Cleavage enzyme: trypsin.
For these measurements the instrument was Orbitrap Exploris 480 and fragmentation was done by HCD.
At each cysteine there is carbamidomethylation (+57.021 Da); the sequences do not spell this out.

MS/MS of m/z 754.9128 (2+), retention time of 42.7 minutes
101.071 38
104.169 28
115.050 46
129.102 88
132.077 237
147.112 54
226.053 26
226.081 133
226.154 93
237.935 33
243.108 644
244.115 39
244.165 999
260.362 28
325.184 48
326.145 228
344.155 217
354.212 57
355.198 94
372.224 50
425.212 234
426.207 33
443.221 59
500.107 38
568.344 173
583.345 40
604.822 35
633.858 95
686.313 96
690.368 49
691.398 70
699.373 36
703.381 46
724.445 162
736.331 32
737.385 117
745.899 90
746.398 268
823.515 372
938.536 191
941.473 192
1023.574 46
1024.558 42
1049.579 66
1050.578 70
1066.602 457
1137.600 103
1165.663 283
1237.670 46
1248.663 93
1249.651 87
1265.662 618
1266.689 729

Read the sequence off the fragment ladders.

The 2+ precursor at m/z 754.9128 corresponds to a neutral mass of 1507.811 Da.

Starting from water plus a proton (19.018), the y series reads from the C-terminus:
y1 147.112: +128.094 = K
y2 244.165: +97.053 = P
y3 372.224: +128.059 = Q
y5 568.344: +196.120 = tentatively P + V, order unknown
y6 724.445: +156.101 = R
y7 823.515: +99.070 = V
y8 938.536: +115.021 = D
y9 1066.602: +128.066 = Q
y10 1165.663: +99.061 = V
Mass difference, last y ion to MH+: 343.16 = a stretch of undetermined residues

Stepping through the b ions from the N-terminus, beginning from a proton (1.007):
b2 243.108: +242.101 = tentatively N + Q, order unknown
b3 344.155: +101.047 = T
b4 443.221: +99.066 = V
b6 686.313: +243.092 = tentatively D + Q, or E + N, or G + W, order unknown
b8 941.473: +255.160 = tentatively R + V, order unknown
b10 1137.600: +196.127 = tentatively P + V, order unknown
b11 1265.662: +128.062 = Q
Final b -> MH+ less water: 225.15 = tentatively K + P, order unknown

Partial sequence: (242.101 Da)TVQDVR(196.127 Da)QPK.

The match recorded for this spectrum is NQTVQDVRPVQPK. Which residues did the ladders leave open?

242.101 = NQ (calculated 242.102)
196.127 = PV (calculated 196.121)
The peptide's calculated mass is 1507.811 Da.

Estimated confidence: confident
Peak annotations:
y1+: 147.11
y2+: 244.17
y3+: 372.22
y5+: 568.34
y6+: 724.45
y7+: 823.52
y8+: 938.54
y9+: 1066.60
y10+: 1165.66
y10++: 583.35
y11++: 633.86
b2+: 243.11
b3+: 344.16
b4+: 443.22
b6+: 686.31
b8+: 941.47
b10+: 1137.60
b11+: 1265.66
y1-H2O+: 129.10
y2-H2O+: 226.15
y3-NH3+: 355.20
y6-NH3++: 354.21
y9-NH3+: 1049.58
b2-NH3+: 226.08
b3-H2O+: 326.15
b4-H2O+: 425.21
a11+: 1237.67
parent-H2O++: 745.90
parent-NH3++: 746.40
int(PVQ): 325.18
imm(Q): 101.07
y9-NH3+ iso1: 1050.58